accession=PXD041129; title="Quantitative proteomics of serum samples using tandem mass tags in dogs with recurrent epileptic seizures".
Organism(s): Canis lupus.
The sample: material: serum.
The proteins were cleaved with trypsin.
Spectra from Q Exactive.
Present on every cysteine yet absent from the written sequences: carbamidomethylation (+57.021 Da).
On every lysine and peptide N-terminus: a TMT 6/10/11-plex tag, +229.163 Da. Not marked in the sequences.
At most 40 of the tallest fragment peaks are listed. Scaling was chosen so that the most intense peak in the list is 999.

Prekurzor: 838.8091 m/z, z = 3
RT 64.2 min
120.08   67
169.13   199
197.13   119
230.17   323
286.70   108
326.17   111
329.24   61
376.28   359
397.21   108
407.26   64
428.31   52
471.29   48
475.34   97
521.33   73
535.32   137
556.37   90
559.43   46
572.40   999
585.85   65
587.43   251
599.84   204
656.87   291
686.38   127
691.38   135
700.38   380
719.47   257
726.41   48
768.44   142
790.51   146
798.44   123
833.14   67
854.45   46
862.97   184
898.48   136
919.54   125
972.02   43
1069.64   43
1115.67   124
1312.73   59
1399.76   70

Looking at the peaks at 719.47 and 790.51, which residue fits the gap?
With a residue mass of 71.04, alanine (A) matches the gap of 71.04.

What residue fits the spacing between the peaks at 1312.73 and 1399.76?
Here the gap is 87.03, a match for serine (S) with its residue mass of 87.03.

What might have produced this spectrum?
* KPEGAQENSPVEAFPVK	very high, 99%

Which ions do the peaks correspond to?
ion	m/z
y3	572.40
b9++	700.38
y1	376.28
whole tag	230.17
b8++	656.87
y4	719.47
b1	587.43
b7++	599.84
internal-PV-CO	169.13
b12++	862.97
y5	790.51
b6++	535.32
b13++	898.48
b9-H2O++	691.38
y6	919.54
y8	1115.67
b11++	798.44
internal-PV	197.13
internal-PVE	326.17
y3++	286.70
internal-PVEA	397.21
y2	475.34
b9	1399.76
immonium F	120.08
parent-NH3+++	833.14
b3++	407.26
b8	1312.73
b5++	471.29
b12-NH3++	854.45
a1	559.43
b14++	972.02
b6	1069.64

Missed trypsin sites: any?
None were missed.

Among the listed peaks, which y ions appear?
y1, y2, y3, y4, y5, y6 and y8.

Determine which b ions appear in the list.
b1, b3, b5, b6, b7, b8, b9, b11, b12, b13 and b14.

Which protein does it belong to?
Fetuin B (FETUB, A0A8C0NZ33), residues 314 to 330.